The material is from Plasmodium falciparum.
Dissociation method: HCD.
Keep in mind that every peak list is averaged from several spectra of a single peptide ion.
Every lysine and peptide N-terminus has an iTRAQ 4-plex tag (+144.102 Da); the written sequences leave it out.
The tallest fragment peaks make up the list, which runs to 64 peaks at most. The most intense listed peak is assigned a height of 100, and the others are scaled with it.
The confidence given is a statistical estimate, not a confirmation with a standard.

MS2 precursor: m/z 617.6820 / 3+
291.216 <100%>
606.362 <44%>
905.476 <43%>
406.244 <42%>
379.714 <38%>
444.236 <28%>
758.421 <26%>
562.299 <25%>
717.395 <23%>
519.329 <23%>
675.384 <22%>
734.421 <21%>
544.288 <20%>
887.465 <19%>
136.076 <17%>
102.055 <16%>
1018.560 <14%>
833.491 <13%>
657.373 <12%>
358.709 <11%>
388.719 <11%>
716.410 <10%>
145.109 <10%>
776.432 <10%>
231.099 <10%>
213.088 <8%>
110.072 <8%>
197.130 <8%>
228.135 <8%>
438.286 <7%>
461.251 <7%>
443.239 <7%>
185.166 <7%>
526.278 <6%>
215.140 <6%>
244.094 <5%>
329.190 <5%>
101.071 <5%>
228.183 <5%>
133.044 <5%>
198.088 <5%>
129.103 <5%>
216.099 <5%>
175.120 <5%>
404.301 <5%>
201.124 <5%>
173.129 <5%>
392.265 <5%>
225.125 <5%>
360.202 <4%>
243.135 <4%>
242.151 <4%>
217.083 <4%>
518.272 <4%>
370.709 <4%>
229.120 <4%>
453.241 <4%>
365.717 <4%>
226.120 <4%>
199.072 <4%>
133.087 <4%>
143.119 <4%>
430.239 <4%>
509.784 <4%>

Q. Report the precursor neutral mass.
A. Multiplying (m/z − 1.00728) by 3 gives a neutral mass of 1850.024 Da.

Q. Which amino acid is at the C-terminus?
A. That is lysine (K).

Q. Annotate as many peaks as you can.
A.
291.216,y1 +K
406.244,y2 +D
519.329,y3 +I
606.362,y4 +S
734.421,y5 +Q
833.491,y6 +V
360.202,b3 +GAS
461.251,b4 +T
562.299,b5 +T
675.384,b6 +L
776.432,b7 +T
905.476,b8 +E
1018.560,b9 +L
716.410,y5-H2O
717.395,y5-NH3
358.709,y5-H2O++
443.239,b4-H2O
544.288,b5-H2O
657.373,b6-H2O
758.421,b7-H2O
887.465,b8-H2O
173.129,int. SI-CO
197.130,int. TL-H2O
198.088,int. QS-H2O
201.124,int. SI
213.088,int. TE-H2O
215.140,int. TL
216.099,int. QS
225.125,int. EL-H2O
228.135,int. VQ
229.120,int. ID
231.099,int. TE
243.135,int. EL
329.190,int. QSI
101.071,imm(Q)
102.055,imm(E)
145.109,intact tag

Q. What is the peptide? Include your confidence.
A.
1. GASTTLTELVQSIDK [99%]

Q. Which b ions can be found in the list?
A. b3, b4, b5, b6, b7, b8 and b9.